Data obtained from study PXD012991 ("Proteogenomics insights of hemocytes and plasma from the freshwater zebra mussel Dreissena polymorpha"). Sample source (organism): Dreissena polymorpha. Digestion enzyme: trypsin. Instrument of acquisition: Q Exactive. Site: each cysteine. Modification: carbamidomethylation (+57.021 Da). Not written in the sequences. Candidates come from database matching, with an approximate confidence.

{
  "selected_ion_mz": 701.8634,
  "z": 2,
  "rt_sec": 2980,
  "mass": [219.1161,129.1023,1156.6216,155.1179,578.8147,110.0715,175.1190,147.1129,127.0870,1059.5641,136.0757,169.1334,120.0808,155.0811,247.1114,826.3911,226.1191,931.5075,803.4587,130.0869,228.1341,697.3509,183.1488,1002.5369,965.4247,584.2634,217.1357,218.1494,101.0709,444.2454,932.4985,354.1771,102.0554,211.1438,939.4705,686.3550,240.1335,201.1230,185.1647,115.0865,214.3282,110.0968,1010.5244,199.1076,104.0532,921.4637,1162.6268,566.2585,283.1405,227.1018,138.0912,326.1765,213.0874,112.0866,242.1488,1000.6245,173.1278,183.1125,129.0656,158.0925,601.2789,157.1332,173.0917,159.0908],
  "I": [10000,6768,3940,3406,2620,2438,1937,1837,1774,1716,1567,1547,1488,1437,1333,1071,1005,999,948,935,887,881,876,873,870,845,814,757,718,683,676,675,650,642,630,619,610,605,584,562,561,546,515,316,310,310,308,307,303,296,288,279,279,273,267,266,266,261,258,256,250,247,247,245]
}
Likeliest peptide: M[+15.9949]VPGAGATEIELAK, confident, 99%
Modifications: oxidation on M1
Error: -3.6 ppm
Backbone bonds with an ion: 7 of 13
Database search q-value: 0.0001
Protein: T-complex protein 1 subunit theta (DPMN_046421, A0A9D4I0I3)
Protein's organism: Dreissena polymorpha
Order not fixed by the main ion series: M1-V2, G6-A7, T8-L12
Peak identities: imm E = 102.0554, imm M = 104.0532, y1-H2O = 129.1023, y1-NH3 = 130.0869, y1 = 147.1129, b2-CH4SO = 183.1125, y2-NH3 = 201.1230, y2 = 218.1494, a2 = 219.1161, internal-PGA = 226.1191, b2 = 247.1114, internal-PGAG = 283.1405, internal-PGAGA = 354.1771, y12²⁺ = 578.8147, y7 = 803.4587, y9 = 931.5075, y10 = 1002.5369, y11 = 1059.5641, y12 = 1156.6216